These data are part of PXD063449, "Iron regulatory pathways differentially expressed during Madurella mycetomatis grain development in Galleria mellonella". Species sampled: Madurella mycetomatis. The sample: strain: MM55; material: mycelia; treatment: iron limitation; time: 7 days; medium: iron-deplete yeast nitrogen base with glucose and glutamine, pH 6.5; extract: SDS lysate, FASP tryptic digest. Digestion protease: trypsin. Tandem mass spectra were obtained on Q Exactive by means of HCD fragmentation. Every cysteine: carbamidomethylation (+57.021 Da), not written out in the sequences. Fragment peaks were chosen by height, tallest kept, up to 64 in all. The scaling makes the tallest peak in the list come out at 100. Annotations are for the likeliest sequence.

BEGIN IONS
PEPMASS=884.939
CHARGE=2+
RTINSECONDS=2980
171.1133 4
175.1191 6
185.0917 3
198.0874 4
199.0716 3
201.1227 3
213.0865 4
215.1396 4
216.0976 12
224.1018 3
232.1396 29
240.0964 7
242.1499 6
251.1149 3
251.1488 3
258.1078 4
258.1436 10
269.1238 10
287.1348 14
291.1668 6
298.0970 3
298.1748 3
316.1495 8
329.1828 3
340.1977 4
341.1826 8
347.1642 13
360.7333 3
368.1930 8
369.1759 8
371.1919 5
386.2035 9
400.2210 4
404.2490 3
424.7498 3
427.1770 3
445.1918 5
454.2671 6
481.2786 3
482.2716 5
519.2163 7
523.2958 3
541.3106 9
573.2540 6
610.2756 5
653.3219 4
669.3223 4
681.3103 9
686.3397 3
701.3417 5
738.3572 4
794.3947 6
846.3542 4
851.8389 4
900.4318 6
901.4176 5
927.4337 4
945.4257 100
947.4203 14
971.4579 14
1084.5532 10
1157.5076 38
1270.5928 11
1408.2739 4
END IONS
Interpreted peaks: 171.1133 int. AV; 175.1191 y1; 185.0917 int. PD-28; 198.0874 b2-18; 199.0716 b2-17; 201.1227 int. TV; 213.0865 int. PD; 216.0976 b2; 232.1396 y2; 258.1436 int. SAV; 269.1238 b3-18; 287.1348 b3; 298.1748 int. PTV; 347.1642 y3; 368.1930 b4-18; 369.1759 b4-17; 386.2035 b4; 481.2786 b5-18; 519.2163 y5; 945.4257 y9; 1157.5076 y11; 1270.5928 y12
Suggested sequence: QSAVLLPDPTVEGDDGR (near certain)
Formula: C74H121N21O29 | Monoisotopic mass: 1767.8639 Da | Protein's organism: Madurella mycetomatis | Order not fixed by the main ion series: Q1-S2, P7-D8, P9-E12, G13-D14